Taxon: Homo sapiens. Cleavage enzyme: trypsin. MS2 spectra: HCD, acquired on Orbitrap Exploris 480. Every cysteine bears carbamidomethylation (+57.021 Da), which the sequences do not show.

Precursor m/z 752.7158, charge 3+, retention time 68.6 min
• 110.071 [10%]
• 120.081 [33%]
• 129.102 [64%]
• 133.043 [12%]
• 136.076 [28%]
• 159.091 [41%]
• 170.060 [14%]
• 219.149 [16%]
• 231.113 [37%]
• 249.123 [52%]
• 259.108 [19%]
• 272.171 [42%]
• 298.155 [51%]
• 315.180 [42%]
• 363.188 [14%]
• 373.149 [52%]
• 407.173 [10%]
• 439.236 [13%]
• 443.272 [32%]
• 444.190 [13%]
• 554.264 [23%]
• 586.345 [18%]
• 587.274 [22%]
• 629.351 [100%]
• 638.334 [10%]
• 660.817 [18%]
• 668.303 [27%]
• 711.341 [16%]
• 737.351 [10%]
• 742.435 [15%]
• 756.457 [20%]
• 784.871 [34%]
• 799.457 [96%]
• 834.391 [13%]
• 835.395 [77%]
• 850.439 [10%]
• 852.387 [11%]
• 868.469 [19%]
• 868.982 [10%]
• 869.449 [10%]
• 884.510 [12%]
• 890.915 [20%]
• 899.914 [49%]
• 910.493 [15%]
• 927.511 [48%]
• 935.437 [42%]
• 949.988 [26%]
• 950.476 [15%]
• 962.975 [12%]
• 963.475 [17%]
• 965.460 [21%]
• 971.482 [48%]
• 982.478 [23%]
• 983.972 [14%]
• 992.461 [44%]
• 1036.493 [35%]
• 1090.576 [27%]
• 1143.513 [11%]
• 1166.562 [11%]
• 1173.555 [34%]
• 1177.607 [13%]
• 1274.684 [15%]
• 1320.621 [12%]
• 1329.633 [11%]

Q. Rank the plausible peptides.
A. WKPPMIDNPSYQGIWK(+43.01)PR (prob. 90%)

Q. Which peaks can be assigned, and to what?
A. {"imm. Y": 136.076, "imm. W": 159.091, "y2": 272.171, "b2-NH3": 298.155, "b2": 315.180, "internal PPMI": 439.236, "y3": 443.272, "internal PPMID": 554.264, "y4": 629.351, "internal PPMIDN": 668.303, "y5": 742.435, "y6": 799.457, "y7-NH3": 910.493, "y7": 927.511, "y16-NH3++": 962.975, "y16-NH3++ M+1": 963.475, "b8-NH3": 965.460, "y16++": 971.482, "b8": 982.478, "b16-H2O++": 983.972, "y8": 1090.576, "b10": 1166.562, "y9": 1177.607, "b11": 1329.633}